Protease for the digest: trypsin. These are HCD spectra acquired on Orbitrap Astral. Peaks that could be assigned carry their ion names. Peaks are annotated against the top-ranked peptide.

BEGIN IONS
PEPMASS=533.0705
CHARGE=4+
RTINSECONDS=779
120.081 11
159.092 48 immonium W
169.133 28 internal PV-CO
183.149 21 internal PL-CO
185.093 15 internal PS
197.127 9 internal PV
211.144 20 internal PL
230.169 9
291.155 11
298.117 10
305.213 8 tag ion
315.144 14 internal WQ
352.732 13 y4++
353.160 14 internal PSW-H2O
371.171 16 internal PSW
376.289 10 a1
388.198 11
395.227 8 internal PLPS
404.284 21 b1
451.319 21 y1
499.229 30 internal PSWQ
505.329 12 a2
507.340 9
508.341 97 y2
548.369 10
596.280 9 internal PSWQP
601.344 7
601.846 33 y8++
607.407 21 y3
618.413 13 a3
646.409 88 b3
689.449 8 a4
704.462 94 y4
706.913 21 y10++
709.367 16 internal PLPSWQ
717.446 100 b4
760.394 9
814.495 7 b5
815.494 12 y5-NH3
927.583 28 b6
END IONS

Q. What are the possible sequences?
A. (+304.21)-VELAPLPSWQPVGK(+304.21)
Probability: 99%
Close rivals: nothing close

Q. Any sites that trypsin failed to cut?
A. No site was missed.